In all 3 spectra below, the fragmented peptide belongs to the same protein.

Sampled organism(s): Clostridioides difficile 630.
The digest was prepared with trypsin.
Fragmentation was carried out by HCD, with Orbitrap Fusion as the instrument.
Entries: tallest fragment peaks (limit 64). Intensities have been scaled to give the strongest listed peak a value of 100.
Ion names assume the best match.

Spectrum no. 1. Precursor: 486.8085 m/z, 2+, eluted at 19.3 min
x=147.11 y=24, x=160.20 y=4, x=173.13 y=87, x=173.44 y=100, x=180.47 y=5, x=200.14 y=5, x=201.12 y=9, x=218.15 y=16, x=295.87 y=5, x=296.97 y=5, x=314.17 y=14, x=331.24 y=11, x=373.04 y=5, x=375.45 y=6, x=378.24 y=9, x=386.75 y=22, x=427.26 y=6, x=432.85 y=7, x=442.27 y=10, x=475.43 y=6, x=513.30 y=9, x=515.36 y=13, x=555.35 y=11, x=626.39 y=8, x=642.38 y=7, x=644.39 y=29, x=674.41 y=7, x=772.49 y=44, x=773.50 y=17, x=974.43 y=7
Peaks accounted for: 147.11: y(1) +K | 218.15: y(2) +A | 331.24: y(3) +I | 515.36: y(5) +AI | 644.39: y(6) +E | 772.49: y(7) +K | 386.75: y(7)++ | 201.12: b(2) +TV | 642.38: b(6) | 378.24: b(7)++ +I | 200.14: y(2)-H2O | 626.39: y(6)-H2O | 173.13: a(2) | 314.17: EAI internal | 427.26: EAII internal | 442.27: KEAI internal
Candidates:
* TVKEAIIAK - near certain, 99%

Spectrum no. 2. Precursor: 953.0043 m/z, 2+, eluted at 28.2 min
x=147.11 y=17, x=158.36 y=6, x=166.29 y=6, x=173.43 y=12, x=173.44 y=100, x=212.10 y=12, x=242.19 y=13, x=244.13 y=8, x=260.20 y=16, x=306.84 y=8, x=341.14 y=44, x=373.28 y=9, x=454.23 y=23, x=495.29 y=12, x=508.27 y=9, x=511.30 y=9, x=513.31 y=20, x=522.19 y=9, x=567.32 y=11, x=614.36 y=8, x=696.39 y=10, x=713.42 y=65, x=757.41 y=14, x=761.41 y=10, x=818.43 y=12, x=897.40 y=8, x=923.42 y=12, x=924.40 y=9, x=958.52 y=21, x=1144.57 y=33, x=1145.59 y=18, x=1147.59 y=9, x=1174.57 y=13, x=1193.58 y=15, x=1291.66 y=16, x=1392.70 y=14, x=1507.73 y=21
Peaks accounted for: 147.11: y(1) +K | 260.20: y(2) +L | 373.28: y(3) +L | 713.42: y(6) +PNE | 958.52: y(9) +SGT | 1144.57: y(11) +GE | 1291.66: y(12) +F | 1392.70: y(13) +T | 1507.73: y(14) +D | 513.31: b(5) | 614.36: b(6) +T | 761.41: b(7) +F | 818.43: b(8) +G | 696.39: y(6)-NH3 | 495.29: b(5)-H2O | 1174.57: b(12)-H2O | 242.19: a(3) | 212.10: PN internal | 244.13: KD internal | 341.14: PNE internal | 454.23: PNEL internal
Candidates:
* VGIKDTFGESGTPNELLK - near certain, 99%

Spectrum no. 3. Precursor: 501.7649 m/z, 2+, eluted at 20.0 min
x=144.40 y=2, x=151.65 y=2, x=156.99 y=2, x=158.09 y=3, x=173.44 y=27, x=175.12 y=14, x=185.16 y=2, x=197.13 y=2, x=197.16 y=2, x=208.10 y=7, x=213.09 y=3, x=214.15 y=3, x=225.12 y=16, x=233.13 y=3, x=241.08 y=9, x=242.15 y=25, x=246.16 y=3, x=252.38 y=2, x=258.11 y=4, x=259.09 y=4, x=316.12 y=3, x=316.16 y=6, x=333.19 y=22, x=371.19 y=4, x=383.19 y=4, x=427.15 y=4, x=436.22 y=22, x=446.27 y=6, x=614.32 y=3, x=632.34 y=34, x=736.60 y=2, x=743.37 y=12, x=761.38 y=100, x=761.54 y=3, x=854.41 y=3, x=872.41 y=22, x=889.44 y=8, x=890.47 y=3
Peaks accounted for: 175.12: y(1) +R | 246.16: y(2) +A | 333.19: y(3) +S | 446.27: y(4) +I | 632.34: y(6) +EG | 761.38: y(7) +E | 889.44: y(8) +Q | 242.15: b(2) +LQ | 371.19: b(3) +E | 158.09: y(1)-NH3 | 316.16: y(3)-NH3 | 743.37: y(7)-H2O | 872.41: y(8)-NH3 | 436.22: y(8)-H2O++ | 225.12: b(2)-NH3 | 214.15: a(2) | 241.08: EE-H2O internal | 258.11: QE internal | 259.09: EE internal | 316.12: EEG internal
Candidates:
* LQEEGISAR - near certain, 99%

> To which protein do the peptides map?
Transketolase, pyridine binding subunit (tkt2, Q180V8).

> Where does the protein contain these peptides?
LQEEGISAR (210-218), VGIKDTFGESGTPNELLK (274-291), TVKEAIIAK (303-311).

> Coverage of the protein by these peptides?
That is 36 of 313 residues, so 12%.